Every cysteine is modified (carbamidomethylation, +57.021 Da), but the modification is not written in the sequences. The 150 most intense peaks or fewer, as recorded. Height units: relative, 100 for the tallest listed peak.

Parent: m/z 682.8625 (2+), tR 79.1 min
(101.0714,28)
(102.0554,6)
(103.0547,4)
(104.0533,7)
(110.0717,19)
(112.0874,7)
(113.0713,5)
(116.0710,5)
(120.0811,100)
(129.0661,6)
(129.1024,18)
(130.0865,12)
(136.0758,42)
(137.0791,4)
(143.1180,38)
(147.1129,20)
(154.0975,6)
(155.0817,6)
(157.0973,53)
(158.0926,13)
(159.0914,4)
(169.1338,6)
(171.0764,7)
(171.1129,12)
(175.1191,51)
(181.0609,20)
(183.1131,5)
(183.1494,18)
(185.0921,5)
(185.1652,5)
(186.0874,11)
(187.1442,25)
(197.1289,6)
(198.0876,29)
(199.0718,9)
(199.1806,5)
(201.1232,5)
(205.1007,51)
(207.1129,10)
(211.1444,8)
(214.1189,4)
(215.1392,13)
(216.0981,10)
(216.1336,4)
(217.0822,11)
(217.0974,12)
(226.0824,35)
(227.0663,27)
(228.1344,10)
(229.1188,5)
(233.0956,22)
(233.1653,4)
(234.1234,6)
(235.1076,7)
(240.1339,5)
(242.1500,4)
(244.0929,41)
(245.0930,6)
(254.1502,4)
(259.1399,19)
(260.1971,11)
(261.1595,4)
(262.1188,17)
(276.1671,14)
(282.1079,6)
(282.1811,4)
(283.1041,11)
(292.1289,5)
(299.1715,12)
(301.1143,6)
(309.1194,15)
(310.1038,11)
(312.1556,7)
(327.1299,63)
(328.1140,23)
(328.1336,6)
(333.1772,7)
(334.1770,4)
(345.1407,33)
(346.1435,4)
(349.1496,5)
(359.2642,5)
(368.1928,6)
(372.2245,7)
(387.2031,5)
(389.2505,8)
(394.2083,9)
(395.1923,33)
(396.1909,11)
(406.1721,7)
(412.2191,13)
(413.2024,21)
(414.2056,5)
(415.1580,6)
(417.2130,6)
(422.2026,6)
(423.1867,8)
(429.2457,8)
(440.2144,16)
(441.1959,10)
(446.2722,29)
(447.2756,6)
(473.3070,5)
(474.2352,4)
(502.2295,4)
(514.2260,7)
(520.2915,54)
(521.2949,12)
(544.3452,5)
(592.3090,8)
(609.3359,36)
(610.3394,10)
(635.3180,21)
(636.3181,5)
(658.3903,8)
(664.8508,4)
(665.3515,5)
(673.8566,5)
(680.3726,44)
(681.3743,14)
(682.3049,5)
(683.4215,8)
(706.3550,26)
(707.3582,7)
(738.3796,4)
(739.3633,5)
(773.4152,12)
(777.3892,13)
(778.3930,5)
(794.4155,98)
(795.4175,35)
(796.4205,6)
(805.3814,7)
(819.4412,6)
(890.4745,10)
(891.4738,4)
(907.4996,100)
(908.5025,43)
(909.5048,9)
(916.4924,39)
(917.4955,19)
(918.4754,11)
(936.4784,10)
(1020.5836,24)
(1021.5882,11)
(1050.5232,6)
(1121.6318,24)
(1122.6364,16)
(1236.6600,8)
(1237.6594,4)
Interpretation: QDTILNAYGLTR (confidence 99%)
Mods: none
Chemical formula: C59H97N17O20
Error: +0.6 ppm
Bond coverage: 11 of 11
Source protein: Endoribonuclease YbeY (ybeY, P67136)
Species: Staphylococcus aureus
Precursor neutral mass: 1363.710 Da
Residues whose order the peaks leave open: none
Annotation: {"175.1191": "y1+ +R", "276.1671": "y2+ +T", "389.2505": "y3+ +L", "446.2722": "y4+ +G", "609.3359": "y5+ +Y", "680.3726": "y6+ +A", "794.4155": "y7+ +N", "907.4996": "y8+ +L", "1020.5836": "y9+ +I", "1121.6318": "y10+ +T", "1236.6600": "y11+ +D", "244.0929": "b2+ +QD", "345.1407": "b3+ +T", "158.0926": "y1-NH3+", "259.1399": "y2-NH3+", "372.2245": "y3-NH3+", "429.2457": "y4-NH3+", "592.3090": "y5-NH3+", "777.3892": "y7-NH3+", "890.4745": "y8-NH3+", "226.0824": "b2-H2O+", "227.0663": "b2-NH3+", "327.1299": "b3-H2O+", "328.1140": "b3-NH3+", "440.2144": "b4-H2O+", "441.1959": "b4-NH3+", "738.3796": "b7-H2O+", "739.3633": "b7-NH3+", "101.0714": "a1+", "216.0981": "a2+", "673.8566": "p-H2O++", "143.1180": "internal GL-CO", "171.1129": "internal GL", "186.0874": "internal NA", "187.1442": "internal TI-CO", "197.1289": "internal TI-H2O", "199.0718": "internal DT-H2O", "207.1129": "internal AY-CO", "215.1392": "internal TI", "217.0822": "internal DT", "228.1344": "internal LN", "235.1076": "internal AY", "292.1289": "internal AYG", "299.1715": "internal LNA", "334.1770": "internal YGL", "349.1496": "internal NAY", "406.1721": "internal NAYG", "112.0874": "imm R-NH3", "136.0758": "imm Y", "137.0791": "imm Y 13C", "328.1336": "b3-H2O+ 13C", "346.1435": "b3+ 13C", "447.2756": "y4+ 13C", "610.3394": "y5+ 13C", "681.3743": "y6+ 13C", "778.3930": "y7-NH3+ 13C", "795.4175": "y7+ 13C", "796.4205": "y7+ 13C2", "891.4738": "y8-NH3+ 13C", "908.5025": "y8+ 13C", "909.5048": "y8+ 13C2", "1021.5882": "y9+ 13C", "1122.6364": "y10+ 13C", "1237.6594": "y11+ 13C"}

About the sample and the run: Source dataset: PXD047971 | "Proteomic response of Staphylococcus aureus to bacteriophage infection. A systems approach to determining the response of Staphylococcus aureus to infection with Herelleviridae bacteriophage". Material from Staphylococcus aureus was analysed. Recorded for this sample: strain: SA191REV (sequence type 239); material: cells; medium: LB. Protease for the digest: trypsin. The instrument in this experiment was Q Exactive HF.